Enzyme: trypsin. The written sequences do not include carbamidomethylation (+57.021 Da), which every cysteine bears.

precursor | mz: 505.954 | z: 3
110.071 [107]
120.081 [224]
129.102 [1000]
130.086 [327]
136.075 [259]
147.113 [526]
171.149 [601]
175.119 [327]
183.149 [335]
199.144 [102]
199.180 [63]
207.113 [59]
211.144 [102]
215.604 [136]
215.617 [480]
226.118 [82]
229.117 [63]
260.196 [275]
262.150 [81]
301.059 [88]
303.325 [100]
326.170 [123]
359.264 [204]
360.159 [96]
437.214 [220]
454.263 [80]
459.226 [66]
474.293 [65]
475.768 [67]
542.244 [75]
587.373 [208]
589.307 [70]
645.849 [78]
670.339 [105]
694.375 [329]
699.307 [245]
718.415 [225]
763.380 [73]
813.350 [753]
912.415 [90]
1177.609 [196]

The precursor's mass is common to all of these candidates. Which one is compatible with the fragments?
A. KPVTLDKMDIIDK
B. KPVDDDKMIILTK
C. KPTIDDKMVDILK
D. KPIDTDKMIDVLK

D. Series b and y, matched ions: 3 for A, 3 for B, 7 for C and 12 for D.

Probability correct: 99%
Fragment annotation:
129.102 → y1-H2O
147.113 → y1
694.375 → y12 2+
130.086 → y1-NH3
260.196 → y2
718.415 → y6
587.373 → y5
359.264 → y3
1177.609 → y10
326.170 → internal-PID
670.339 → b6
360.159 → internal-MID
454.263 → b4
645.849 → y11 2+
542.244 → internal-PIDTD
589.307 → y10 2+
459.226 → internal-MIDV
474.293 → y4